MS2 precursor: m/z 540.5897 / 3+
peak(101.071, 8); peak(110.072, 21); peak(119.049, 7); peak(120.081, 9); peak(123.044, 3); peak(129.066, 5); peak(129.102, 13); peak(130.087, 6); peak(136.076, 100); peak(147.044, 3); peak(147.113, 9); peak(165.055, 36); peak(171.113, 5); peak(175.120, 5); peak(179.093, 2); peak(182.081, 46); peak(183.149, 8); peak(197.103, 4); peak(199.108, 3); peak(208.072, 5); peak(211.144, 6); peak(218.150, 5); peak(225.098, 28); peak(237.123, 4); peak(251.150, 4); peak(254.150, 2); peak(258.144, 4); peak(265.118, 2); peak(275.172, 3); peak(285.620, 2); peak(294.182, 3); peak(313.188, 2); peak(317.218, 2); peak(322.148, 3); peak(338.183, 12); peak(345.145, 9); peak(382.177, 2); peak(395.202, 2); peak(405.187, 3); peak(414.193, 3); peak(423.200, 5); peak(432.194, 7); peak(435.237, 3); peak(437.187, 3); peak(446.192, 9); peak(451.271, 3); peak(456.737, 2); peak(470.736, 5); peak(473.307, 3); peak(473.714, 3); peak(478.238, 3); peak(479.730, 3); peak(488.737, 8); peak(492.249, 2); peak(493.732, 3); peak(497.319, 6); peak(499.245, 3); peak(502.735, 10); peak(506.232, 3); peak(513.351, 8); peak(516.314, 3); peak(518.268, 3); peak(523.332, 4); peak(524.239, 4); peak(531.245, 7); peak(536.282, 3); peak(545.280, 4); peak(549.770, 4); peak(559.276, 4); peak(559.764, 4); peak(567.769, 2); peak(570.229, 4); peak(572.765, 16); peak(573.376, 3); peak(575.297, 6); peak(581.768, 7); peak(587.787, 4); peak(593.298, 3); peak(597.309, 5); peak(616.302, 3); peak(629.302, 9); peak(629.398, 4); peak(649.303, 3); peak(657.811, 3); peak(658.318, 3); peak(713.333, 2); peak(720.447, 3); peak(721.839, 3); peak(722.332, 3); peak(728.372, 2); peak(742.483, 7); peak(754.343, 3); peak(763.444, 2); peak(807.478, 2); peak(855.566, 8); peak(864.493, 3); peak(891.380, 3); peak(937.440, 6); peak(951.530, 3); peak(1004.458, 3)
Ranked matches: {"LPTSHM(ox)PSHLGTYY": "very strong"}
Backbone bonds with an ion: 8 of 13
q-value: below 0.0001
Residues whose order the peaks leave open: L1-P2, T3-H5, P7-H9
Ions assigned:
* 110.072 = imm H
* 136.076 = imm Y
* 182.081 = y1
* 183.149 = a2
* 211.144 = b2
* 294.182 = b3-18
* 338.183 = int. SHL
* 345.145 = y2
* 395.202 = int. SHLG
* 423.200 = int. PTSH
* 435.237 = int. PSHL
* 446.192 = y3
* 493.732 = b9-18^2+
* 502.735 = b9^2+
* 518.268 = b5-18
* 536.282 = b5
* 559.276 = b10^2+
* 587.787 = b11^2+
* 616.302 = y5
* 629.302 = b12-18^2+
* 937.440 = y8
* 1004.458 = b9

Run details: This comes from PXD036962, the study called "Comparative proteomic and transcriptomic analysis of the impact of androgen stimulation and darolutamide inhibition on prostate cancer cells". This sample is of Homo sapiens origin. Sample details: strain: VCaP; material: prostate cancer cell line. The sample was digested using trypsin. Acquired on Q Exactive Plus with HCD.